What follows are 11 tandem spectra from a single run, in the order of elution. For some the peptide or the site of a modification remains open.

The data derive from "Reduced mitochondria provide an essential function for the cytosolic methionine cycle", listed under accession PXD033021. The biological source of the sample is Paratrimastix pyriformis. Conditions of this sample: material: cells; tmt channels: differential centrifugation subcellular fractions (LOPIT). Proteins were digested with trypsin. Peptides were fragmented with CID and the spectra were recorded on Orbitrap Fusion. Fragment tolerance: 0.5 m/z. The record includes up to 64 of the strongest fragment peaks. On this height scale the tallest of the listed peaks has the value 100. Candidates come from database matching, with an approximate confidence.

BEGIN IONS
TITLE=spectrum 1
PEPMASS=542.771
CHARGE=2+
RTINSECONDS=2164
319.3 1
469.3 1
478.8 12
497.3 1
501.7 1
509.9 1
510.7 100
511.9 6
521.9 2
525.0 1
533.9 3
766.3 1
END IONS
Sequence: (+229.16)-M(+15.99)LM(+15.99)ESGR
Match confidence: low, 60%
Next best: -
Annotation: 319.3 (y3); 533.9 (precursor-H2O^2); 766.3 (b4)

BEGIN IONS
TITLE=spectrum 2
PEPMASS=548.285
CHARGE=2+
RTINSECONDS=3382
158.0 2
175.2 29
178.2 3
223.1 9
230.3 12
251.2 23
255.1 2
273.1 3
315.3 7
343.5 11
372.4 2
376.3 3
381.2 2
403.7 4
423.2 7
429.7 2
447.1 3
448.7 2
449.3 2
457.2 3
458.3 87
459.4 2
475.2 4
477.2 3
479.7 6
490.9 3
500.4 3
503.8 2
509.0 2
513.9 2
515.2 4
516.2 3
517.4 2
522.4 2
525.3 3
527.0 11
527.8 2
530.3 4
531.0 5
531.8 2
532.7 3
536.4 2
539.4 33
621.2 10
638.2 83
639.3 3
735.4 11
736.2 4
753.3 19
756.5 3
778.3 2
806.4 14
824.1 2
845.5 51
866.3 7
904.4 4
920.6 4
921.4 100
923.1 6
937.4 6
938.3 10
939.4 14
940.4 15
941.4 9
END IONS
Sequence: (+229.16)-IDYNADR
Match confidence: very high, 99%
Next best: -
Elemental formula: C44[13C]4H75N12[15N]O16
Matched intensity: 59%
Annotation: 158.0 (y1-NH3); 175.2 (y1); 273.1 (y2-NH3); 315.3 (a1); 457.2 (y4-H2O); 458.3 (b2); 459.4 (b2 isotope); 475.2 (y4); 539.4 (precursor-H2O^2); 621.2 (b3 or y5-NH3); 638.2 (y5); 639.3 (y5 isotope); 735.4 (b4); 753.3 (y6); 806.4 (b5); 904.4 (b6-NH3); 921.4 (b6)

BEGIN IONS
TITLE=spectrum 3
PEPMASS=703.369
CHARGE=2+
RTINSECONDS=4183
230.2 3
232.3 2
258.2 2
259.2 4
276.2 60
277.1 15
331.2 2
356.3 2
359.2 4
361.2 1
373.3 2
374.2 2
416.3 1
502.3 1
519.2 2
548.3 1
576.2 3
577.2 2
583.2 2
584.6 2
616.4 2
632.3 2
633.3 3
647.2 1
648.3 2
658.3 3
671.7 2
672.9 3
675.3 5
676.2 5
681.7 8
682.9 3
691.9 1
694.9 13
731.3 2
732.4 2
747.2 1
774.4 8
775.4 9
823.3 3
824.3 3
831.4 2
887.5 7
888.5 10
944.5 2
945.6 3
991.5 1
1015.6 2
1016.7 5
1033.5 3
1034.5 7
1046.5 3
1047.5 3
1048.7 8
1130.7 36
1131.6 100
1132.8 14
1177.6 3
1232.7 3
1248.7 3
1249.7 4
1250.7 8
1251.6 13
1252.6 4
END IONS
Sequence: (+229.16)-EGC(+57.02)VVLGADTR
Match confidence: very high, 99%
Next best: -
Elemental formula: C55[13C]4H101N16[15N]O20S
Matched intensity: 32%
Annotation: 259.2 (y2-NH3); 276.2 (y2); 331.2 (a1); 359.2 (b1); 519.2 (y5); 576.2 (b3); 632.3 (y6); 675.3 (b4); 731.3 (y7); 774.4 (b5); 887.5 (b6); 944.5 (b7); 1015.6 (b8); 1130.7 (b9)

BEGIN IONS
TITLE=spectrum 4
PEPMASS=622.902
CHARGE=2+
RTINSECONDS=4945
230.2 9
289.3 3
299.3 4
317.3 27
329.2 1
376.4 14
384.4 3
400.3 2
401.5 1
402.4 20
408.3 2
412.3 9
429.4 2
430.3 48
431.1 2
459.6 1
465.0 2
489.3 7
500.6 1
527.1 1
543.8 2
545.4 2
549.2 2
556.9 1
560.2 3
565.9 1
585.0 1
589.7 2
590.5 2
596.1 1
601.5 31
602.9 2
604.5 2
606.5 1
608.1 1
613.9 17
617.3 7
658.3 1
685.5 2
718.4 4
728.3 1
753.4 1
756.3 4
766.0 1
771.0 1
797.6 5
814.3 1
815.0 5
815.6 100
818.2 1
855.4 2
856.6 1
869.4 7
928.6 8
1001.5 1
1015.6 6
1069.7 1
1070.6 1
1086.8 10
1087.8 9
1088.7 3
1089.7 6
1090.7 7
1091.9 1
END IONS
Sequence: (+229.16)-SIPTGALK(+229.16)
Match confidence: very high, 99%
Next best: -
Elemental formula: C51[13C]8H103N11[15N]2O15
Matched intensity: 66%
Annotation: 289.3 (a1); 317.3 (b1); 376.4 (y1); 402.4 (a2); 412.3 (b2-H2O); 430.3 (b2); 431.1 (b2 isotope); 489.3 (y2); 560.2 (y3); 613.9 (precursor-H2O^2); 617.3 (y4); 718.4 (y5); 756.3 (b6); 797.6 (y6-H2O); 815.6 (y6); 869.4 (b7); 928.6 (y7)

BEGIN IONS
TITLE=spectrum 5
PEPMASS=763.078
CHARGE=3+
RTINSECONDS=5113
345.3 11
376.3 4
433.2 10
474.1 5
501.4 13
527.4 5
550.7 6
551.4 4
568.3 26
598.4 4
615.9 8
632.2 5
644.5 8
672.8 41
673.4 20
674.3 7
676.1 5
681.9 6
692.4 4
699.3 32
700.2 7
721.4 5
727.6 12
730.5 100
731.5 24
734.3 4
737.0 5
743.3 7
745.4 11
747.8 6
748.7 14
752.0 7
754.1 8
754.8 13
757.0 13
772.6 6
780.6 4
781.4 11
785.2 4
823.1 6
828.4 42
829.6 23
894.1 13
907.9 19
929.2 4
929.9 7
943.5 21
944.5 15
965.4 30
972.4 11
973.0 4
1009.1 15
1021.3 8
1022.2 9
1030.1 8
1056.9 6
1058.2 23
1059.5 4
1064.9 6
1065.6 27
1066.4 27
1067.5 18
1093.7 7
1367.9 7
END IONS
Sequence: (+229.16)-DEGLVK(+229.16)EDDTPEAAIAR
Match confidence: very high, 99%
Next best: -
Elemental formula: C92[13C]8H165N23[15N]2O35
Matched intensity: 43%
Annotation: 345.3 (b1); 474.1 (b2); 501.4 (y5); 644.5 (b4); 672.8 (b8^2); 721.4 (b9-H2O^2); 727.6 (y7); 730.5 (b9^2); 743.3 (b5); 781.4 (b10^2); 828.4 (y8); 894.1 (b12^2); 907.9 (y15^2); 943.5 (y9); 944.5 (y9 isotope); 965.4 (b14^2); 972.4 (y16^2)

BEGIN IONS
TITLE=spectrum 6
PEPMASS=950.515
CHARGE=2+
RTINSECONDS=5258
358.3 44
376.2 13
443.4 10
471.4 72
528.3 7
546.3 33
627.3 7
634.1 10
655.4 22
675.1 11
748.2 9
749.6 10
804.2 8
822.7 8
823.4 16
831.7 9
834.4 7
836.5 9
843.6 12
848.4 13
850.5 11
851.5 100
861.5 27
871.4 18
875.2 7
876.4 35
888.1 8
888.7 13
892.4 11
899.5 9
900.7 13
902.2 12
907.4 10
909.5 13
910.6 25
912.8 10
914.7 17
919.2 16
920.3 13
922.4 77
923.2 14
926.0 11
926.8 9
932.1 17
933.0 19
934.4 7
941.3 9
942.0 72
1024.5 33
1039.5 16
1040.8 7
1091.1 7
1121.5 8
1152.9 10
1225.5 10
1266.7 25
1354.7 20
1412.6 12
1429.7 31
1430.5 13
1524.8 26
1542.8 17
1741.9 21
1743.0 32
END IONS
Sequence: (+229.16)-QIYNQYGEEGLK(+229.16)
Match confidence: very high, 99%
Next best: -
Elemental formula: C80[13C]8H136N18[15N]2O26
Matched intensity: 39%
Annotation: 358.3 (b1 or y1-H2O); 376.2 (y1); 443.4 (a2); 471.4 (b2); 528.3 (y3-H2O); 546.3 (y3); 634.1 (y9^2 or b3); 748.2 (b4); 804.2 (y5); 848.4 (a5); 861.5 (y6); 876.4 (b5); 1024.5 (y7); 1039.5 (b6); 1225.5 (b8); 1266.7 (y9); 1354.7 (b9); 1412.6 (y10-NH3); 1429.7 (y10); 1524.8 (b11); 1542.8 (y11)

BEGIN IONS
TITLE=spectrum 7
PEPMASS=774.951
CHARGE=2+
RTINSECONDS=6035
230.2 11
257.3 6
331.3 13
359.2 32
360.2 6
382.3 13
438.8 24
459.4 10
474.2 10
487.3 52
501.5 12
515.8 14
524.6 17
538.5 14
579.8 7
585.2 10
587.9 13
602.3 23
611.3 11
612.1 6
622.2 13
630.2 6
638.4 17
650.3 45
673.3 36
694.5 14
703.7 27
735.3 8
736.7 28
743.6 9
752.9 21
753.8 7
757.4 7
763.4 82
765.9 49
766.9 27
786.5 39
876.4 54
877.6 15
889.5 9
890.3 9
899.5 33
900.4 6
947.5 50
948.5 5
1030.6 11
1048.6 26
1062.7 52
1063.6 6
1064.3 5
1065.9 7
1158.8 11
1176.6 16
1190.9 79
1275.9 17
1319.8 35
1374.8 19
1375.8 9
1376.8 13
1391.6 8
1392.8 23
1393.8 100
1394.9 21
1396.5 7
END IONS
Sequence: (+229.16)-EQYLLATQVVR
Match confidence: very high, 99%
Next best: -
Elemental formula: C67[13C]4H118N17[15N]O20
Matched intensity: 58%
Annotation: 257.3 (y2-NH3); 331.3 (a1); 359.2 (b1); 360.2 (b1 isotope); 459.4 (a2); 487.3 (b2); 501.5 (y4); 602.3 (y5); 622.2 (a3); 650.3 (b3); 673.3 (y6); 735.3 (a4); 763.4 (b4); 765.9 (precursor-H2O^2); 786.5 (y7); 876.4 (b5); 899.5 (y8); 900.4 (y8 isotope); 947.5 (b6); 948.5 (b6 isotope); 1030.6 (b7-H2O); 1048.6 (b7); 1062.7 (y9); 1063.6 (y9 isotope); 1176.6 (b8); 1190.9 (y10); 1275.9 (b9); 1374.8 (b10); 1375.8 (b10 isotope)

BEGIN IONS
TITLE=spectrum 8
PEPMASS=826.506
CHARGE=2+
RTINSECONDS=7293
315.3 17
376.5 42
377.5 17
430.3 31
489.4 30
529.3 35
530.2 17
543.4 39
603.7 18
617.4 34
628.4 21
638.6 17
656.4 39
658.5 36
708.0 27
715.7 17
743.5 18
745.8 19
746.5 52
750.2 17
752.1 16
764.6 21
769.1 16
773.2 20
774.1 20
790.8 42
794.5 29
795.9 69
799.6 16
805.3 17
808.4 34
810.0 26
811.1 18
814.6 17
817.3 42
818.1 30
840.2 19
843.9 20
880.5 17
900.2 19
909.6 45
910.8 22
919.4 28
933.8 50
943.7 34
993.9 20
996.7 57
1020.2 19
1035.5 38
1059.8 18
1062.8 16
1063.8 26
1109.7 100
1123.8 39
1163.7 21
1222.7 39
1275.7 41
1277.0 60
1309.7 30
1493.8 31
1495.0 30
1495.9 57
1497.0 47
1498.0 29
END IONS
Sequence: (+229.16)-ISILSYEQIK(+229.16)
Match confidence: very high, 99%
Next best: -
Elemental formula: C71[13C]8H132N14[15N]2O21
Matched intensity: 37%
Annotation: 315.3 (a1); 376.5 (y1); 430.3 (b2); 489.4 (y2); 543.4 (b3); 617.4 (y3); 628.4 (a4); 638.6 (b4-H2O); 656.4 (b4); 743.5 (b5); 746.5 (y4); 817.3 (precursor-H2O^2); 909.6 (y5); 996.7 (y6); 1035.5 (b7); 1109.7 (y7); 1163.7 (b8); 1222.7 (y8); 1309.7 (y9)

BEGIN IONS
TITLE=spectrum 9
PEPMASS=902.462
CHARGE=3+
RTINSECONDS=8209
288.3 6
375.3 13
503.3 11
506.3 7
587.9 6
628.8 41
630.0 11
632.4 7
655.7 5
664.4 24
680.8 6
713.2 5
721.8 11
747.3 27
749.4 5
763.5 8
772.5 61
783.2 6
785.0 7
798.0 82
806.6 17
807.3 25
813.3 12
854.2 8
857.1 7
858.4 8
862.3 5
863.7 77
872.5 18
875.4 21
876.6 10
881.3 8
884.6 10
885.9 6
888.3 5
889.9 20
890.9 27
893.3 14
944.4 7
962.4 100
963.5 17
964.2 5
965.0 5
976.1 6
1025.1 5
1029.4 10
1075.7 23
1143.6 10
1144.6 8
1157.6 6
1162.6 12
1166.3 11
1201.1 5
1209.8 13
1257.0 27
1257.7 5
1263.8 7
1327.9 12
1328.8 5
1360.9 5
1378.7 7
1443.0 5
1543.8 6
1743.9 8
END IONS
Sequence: (+229.16)-LLDLESENLADTSISQDEQSLR
Match confidence: very high, 99%
Next best: -
Elemental formula: C110[13C]4H190N29[15N]O45
Matched intensity: 65%
Annotation: 288.3 (y2); 375.3 (y3); 503.3 (y4); 628.8 (b9^2); 664.4 (b10^2); 680.8 (y12-H2O^2); 721.8 (b11^2); 747.3 (y6); 763.5 (b12-H2O^2); 772.5 (b12^2); 807.3 (b13-H2O^2); 813.3 (b5); 858.4 (y7-NH3); 863.7 (b14-H2O^2); 872.5 (b14^2 or a6); 875.4 (y7); 876.6 (y7 isotope); 944.4 (y8-H2O); 962.4 (y8); 963.5 (y8 isotope); 1029.4 (b7); 1075.7 (y9); 1143.6 (b8); 1162.6 (y10); 1166.3 (b19^2); 1209.8 (b20^2); 1263.8 (y11); 1327.9 (b10); 1328.8 (b10 isotope); 1378.7 (y12); 1443.0 (b11); 1543.8 (b12); 1743.9 (b14)

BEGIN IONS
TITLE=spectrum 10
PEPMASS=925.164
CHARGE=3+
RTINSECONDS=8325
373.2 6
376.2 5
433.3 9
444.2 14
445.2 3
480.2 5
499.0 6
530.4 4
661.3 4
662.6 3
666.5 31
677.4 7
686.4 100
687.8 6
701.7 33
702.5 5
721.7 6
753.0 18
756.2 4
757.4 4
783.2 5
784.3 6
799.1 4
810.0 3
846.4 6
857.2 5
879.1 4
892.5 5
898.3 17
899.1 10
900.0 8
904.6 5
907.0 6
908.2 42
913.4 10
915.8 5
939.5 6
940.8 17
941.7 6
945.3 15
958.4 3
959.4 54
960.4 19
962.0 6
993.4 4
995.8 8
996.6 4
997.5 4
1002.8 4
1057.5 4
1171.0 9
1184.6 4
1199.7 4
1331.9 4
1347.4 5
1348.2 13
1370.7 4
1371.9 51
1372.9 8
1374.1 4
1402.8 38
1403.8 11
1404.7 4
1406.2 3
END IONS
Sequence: (+229.16)-MTAQNALPQFAPPALTC(+57.02)ADIGK(+229.16)
Match confidence: high, 90%
Next best: -
Elemental formula: C117[13C]8H203N29[15N]2O35S2
Matched intensity: 64%
Annotation: 376.2 (y1); 433.3 (y2); 444.2 (b2-H2O); 445.2 (b2-H2O isotope); 666.5 (b10^2); 686.4 (y11^2); 701.7 (b11^2); 757.4 (b5-H2O); 799.1 (b13^2); 846.4 (b6); 892.5 (y6); 899.1 (y15-H2O^2); 908.2 (y15^2); 959.4 (b7); 960.4 (b7 isotope); 1171.0 (b20^2); 1184.6 (b9); 1199.7 (b21^2); 1331.9 (b10); 1371.9 (y11); 1372.9 (y11 isotope); 1402.8 (b11); 1403.8 (b11 isotope)

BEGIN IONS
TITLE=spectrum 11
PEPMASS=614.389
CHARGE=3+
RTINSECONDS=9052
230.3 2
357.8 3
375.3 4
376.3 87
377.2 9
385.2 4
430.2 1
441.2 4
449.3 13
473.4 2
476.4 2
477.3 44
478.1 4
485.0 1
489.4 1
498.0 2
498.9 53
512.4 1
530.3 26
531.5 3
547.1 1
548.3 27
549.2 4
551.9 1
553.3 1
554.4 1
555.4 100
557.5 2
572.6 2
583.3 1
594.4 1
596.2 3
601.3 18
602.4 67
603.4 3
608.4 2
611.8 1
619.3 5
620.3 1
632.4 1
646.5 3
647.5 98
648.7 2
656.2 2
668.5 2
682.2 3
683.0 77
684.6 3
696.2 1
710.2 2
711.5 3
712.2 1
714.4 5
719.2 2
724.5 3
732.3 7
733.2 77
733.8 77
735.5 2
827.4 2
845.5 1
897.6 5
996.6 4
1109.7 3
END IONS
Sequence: (+229.16)-SLPELQVLLAATK(+229.16)
Match confidence: very high, 99%
Next best: -
Elemental formula: C79[13C]8H151N17[15N]2O23
Matched intensity: 75%
Annotation: 376.3 (y1); 377.2 (y1 isotope); 449.3 (b6^2); 477.3 (y2); 478.1 (y2 isotope); 498.9 (b7^2); 530.3 (y3-H2O); 531.5 (y3-H2O isotope); 548.3 (y3); 549.2 (y3 isotope); 555.4 (b8^2); 601.3 (y4-H2O); 608.4 (precursor-H2O^3); 619.3 (y4); 620.3 (y4 isotope); 647.5 (b10^2); 683.0 (b11^2); 714.4 (y5-H2O); 724.5 (b12-H2O^2); 732.3 (y5); 733.8 (b12^2); 845.5 (y6); 897.6 (b6); 996.6 (b7); 1109.7 (b8)